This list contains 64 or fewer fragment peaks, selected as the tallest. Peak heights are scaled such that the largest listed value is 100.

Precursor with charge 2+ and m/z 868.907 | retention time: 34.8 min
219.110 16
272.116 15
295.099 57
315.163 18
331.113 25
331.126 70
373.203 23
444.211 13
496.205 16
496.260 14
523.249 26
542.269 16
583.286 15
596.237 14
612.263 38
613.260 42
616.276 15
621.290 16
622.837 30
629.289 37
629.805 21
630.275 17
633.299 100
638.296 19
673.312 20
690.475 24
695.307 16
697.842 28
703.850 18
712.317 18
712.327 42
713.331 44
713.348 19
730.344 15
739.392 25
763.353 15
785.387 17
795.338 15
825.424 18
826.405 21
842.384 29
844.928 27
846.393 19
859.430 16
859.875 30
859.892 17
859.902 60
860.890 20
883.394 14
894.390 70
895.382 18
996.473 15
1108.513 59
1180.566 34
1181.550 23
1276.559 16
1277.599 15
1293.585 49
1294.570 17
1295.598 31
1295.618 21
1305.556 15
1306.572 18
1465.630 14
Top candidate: [Acetyl]-SSNINATITC[Carbamidomethyl]PTC[Carbamidomethyl]QK - 90%
PTMs: acetylation on the N-terminus, carbamidomethylation on C10 and carbamidomethylation on C13; Monoisotopic mass: 1735.7869 Da; Intensity explained: 37%; Bond coverage: 6 of 14; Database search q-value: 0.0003; Taxon: Candidatus Lokiarchaeum; Measured neutral mass: 1735.799 Da; Residues the ladder does not order: S1-N3, N5-A6, T9-C10, P11-K15
Peak assignments: 633.299 (y5) | 894.390 (y7) | 1108.513 (y9) | 1293.585 (y11) | 703.850 (y12++) | 331.126 (b3) | 444.211 (b4) | 629.289 (b6) | 730.344 (b7) | 616.276 (y5-NH3) | 1276.559 (y11-NH3) | 638.296 (y11-H2O++) | 612.263 (b6-NH3) | 712.327 (b7-H2O) | 825.424 (b8-H2O) | 826.405 (b8-NH3) | 859.892 (precursor-H2O++)

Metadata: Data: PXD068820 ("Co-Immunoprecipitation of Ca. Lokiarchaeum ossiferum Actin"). Sample organism: Candidatus Lokiarchaeum ossiferum. Conditions of this sample: material: formaldehyde-crosslinked cell lysate; treatment: anti-Lokiactin antibody pull-down; extract: immunoprecipitation, on-bead digest. The protease used was trypsin. The measurements were made on timsTOF HT.